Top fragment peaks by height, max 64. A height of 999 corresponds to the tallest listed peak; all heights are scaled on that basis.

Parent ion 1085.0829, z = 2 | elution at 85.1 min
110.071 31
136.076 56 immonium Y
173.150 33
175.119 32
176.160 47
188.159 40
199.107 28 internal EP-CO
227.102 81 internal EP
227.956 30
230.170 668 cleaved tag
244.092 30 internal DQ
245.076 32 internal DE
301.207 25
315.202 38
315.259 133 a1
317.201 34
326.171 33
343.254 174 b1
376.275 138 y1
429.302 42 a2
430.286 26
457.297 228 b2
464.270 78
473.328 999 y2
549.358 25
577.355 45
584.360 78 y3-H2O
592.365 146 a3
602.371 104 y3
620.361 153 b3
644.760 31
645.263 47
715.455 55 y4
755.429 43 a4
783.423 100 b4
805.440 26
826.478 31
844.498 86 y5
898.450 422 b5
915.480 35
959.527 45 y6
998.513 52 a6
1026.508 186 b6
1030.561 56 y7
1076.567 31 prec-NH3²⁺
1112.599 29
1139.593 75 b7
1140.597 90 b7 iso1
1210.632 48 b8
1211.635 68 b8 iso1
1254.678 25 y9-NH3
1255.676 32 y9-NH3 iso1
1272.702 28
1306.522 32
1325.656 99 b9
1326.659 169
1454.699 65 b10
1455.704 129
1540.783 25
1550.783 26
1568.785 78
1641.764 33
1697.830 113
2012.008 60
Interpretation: [TMT6plex]-LNYYDQLADELEPK[TMT6plex] (secure)
PTMs: a TMT 6/10/11-plex tag on the N-terminus and a TMT 6/10/11-plex tag on K14
Precursor mass error: +4.9 ppm
Intensity explained: 77%
Precursor neutral mass: 2168.151 Da

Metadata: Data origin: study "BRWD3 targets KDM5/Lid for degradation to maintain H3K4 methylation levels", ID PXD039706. The sample derives from Drosophila melanogaster. The digesting enzyme was trypsin. Recorded with HCD fragmentation (instrument: Orbitrap Fusion).